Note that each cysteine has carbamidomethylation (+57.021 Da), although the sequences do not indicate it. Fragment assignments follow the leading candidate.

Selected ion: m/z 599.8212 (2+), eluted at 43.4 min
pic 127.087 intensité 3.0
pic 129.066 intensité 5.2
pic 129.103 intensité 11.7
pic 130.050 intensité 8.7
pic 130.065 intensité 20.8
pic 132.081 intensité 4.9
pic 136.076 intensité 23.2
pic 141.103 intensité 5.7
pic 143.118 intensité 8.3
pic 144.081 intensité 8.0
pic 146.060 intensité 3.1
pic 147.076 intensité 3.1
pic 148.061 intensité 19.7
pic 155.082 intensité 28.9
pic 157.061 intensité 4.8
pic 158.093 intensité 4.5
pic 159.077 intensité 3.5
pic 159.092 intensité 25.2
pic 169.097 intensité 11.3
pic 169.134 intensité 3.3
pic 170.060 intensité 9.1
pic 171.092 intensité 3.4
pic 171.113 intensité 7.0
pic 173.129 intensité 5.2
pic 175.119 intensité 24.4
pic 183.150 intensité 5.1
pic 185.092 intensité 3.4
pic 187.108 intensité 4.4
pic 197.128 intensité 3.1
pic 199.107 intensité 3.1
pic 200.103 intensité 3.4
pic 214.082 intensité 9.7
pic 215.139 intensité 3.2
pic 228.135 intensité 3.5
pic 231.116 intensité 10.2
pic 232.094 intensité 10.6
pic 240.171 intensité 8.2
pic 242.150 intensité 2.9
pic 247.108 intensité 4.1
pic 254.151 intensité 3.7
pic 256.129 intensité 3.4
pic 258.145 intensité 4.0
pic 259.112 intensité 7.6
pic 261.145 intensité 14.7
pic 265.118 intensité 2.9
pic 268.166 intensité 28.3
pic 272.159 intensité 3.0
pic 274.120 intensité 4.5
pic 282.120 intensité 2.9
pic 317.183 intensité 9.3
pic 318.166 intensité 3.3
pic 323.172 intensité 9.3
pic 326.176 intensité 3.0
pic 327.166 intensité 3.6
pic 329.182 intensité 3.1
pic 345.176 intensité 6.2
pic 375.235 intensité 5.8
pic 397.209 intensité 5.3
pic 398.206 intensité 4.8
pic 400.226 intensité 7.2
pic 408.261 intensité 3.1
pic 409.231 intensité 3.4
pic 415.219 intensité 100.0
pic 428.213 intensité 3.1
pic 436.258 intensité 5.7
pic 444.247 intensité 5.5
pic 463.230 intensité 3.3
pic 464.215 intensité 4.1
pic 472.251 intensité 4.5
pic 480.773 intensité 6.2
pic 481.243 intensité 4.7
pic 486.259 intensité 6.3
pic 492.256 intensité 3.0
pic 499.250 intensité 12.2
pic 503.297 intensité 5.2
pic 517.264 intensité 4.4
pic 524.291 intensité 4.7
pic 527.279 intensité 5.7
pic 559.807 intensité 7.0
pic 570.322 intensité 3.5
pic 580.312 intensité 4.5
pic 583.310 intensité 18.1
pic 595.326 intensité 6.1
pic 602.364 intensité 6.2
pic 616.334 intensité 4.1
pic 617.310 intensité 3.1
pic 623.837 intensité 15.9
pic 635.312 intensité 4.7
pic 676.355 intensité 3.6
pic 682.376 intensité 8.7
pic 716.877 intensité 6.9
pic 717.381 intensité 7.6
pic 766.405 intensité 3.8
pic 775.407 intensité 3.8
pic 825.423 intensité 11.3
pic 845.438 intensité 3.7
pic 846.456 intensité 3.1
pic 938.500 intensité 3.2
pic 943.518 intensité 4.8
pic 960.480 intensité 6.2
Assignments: 148.061 = y1 +E, 261.145 = y2 +L, 318.166 = y3 +G, 415.219 = y4 +P, 486.259 = y5 +A, 583.310 = y6 +P, 682.376 = y7 +V, 232.094 = b3 +SSG, 345.176 = b4 +L, 517.264 = b6 +AT, 616.334 = b7 +V, 938.500 = b11, 130.050 = y1-H2O, 397.209 = y4-H2O, 157.061 = b2-H2O, 214.082 = b3-H2O, 327.166 = b4-H2O, 398.206 = b5-H2O, 499.250 = b6-H2O, 766.405 = b9-H2O, 147.076 = a2, 317.183 = a4, 242.150 = internal GLA, 254.151 = internal ATV-H2O, 258.145 = internal SGL, 268.166 = internal VPA, 272.159 = internal ATV, 323.172 = internal PAPG, 329.182 = internal SGLA, 436.258 = internal PAPGL
ID: SSGLATVPAPGLE 99%
Formula: C52H87N13O19
Theoretical neutral mass: 1197.6241 Da
Matched intensity: 41%
Bond coverage: 9 of 12
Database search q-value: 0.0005
Protein's organism: Homo sapiens
Termini: one end was not made by the enzyme
Stretches of unproven order: S1-G3, A5-T6

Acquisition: Species: Homo sapiens. Conditions of this sample: material: lens fiber cells; extract: urea-insoluble fraction; lens region: cortex. The proteins were cleaved with trypsin. Peptides were fragmented with HCD and the spectra were recorded on Q Exactive.